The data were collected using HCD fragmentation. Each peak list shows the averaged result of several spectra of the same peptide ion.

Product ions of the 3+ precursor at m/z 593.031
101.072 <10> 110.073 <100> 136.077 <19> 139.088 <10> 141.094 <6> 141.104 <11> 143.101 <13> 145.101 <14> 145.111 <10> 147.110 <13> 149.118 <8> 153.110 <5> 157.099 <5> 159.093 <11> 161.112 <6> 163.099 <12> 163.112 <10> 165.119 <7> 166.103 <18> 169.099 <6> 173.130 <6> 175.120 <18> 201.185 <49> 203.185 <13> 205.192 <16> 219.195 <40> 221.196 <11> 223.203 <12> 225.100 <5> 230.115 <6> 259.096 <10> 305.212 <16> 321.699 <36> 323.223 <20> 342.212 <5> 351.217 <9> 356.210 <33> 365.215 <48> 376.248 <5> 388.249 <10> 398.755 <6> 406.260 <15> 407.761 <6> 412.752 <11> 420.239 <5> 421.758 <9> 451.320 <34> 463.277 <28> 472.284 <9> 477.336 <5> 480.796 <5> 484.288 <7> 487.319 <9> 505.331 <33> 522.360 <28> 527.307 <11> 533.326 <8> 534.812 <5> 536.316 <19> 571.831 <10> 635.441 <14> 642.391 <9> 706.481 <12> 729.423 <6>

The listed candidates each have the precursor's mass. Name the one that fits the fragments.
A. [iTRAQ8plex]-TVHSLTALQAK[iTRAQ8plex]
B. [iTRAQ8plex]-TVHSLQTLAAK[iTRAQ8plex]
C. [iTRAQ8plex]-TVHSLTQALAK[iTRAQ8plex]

Selected: C, [iTRAQ8plex]-TVHSLTQALAK[iTRAQ8plex]. Matched fragment ions of the b and y series: 10 for A, 11 for B and 14 for C.

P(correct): 0.99
Marked peaks: 101.072: imm(Q), 110.073: imm(H), 225.100: int. HS, 230.115: int. TQ, 305.212: tag ion, 321.699: b3^2, 356.210: b4-H2O^2, 365.215: b4^2, 406.260: b1, 412.752: b5-H2O^2, 421.758: b5^2, 451.320: y1, 463.277: b6-H2O^2, 472.284: b6^2, 477.336: a2, 487.319: b2-H2O, 505.331: b2, 522.360: y2, 527.307: b7-H2O^2, 536.316: b7^2, 571.831: b8^2, 635.441: y3, 642.391: b3, 706.481: y4, 729.423: b4